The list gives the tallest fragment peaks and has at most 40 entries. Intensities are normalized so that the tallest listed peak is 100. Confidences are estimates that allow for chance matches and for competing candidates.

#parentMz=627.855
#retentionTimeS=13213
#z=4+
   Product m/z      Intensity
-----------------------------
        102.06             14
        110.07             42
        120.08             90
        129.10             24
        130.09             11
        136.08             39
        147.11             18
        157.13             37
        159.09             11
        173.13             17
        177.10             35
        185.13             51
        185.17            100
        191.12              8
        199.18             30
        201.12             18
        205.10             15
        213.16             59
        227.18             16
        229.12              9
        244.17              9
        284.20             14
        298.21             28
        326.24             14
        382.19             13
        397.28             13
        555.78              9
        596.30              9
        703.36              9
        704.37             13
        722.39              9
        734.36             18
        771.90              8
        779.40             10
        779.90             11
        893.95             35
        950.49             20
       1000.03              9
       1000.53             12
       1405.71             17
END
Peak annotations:
* 185.17 = a2
* 120.08 = imm F
* 213.16 = b2
* 185.13 = LA internal
* 110.07 = imm H
* 136.08 = imm Y
* 157.13 = LA-28 internal
* 893.95 = y15^2
* 199.18 = IL-28 internal
* 298.21 = ILA internal
* 129.10 = y1-18
* 950.49 = y16^2
* 201.12 = VE-28 internal
* 147.11 = y1
* 1405.71 = y12
* 227.18 = IL internal
* 102.06 = imm E
* 284.20 = ALV internal
* 326.24 = b3
* 382.19 = PFH internal
* 704.37 = y6
* 397.28 = b4
* 1000.53 = y17^2 isotope
* 159.09 = imm W
* 130.09 = y1-17
* 596.30 = y15^3
* 229.12 = VE internal
* 1000.03 = y17^2
* 703.36 = y12^2
* 771.90 = y13^2
Candidates, best first:
- VILALVLPFHPYVENVGGKWEK 0.90
Modifications: none
Formula: C122H186N28O29
Intensity explained: 85%
Bond coverage: 10 of 21
From protein: Protein-L-histidine N-pros-methyltransferase (METTL9, Q9H1A3)
Protein positions: 236-257
Species: Homo sapiens
Order taken from the database: V1-I2, P8-F9, P11-V16, G17-E21

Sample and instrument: Species of origin: Homo sapiens. Sample conditions: material: cells; extract: HLA class I bound peptides (immunoprecipitation); fraction: SCX fraction 3. The peptide ions were fragmented by HCD.